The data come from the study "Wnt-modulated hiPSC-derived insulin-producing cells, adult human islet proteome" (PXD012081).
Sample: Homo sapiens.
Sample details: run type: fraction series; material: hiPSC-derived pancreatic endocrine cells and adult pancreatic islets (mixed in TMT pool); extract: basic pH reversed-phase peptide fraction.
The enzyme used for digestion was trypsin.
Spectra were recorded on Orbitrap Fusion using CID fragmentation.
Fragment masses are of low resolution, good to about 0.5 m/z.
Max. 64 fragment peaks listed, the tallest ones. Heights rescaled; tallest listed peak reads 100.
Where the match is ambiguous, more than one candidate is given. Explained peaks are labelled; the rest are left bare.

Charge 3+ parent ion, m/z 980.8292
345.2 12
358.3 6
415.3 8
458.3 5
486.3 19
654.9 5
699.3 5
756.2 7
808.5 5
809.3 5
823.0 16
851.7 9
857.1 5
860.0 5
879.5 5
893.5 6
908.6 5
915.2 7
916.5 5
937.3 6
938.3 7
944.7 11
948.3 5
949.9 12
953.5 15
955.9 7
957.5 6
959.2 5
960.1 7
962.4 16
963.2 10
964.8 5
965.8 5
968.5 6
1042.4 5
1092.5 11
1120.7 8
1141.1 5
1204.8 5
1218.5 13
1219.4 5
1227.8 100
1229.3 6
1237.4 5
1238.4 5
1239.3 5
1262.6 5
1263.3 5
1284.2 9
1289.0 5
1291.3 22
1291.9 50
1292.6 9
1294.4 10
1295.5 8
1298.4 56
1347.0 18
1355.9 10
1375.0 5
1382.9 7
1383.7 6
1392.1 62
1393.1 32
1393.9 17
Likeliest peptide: unidentified
Precursor neutral mass: 2939.466 Da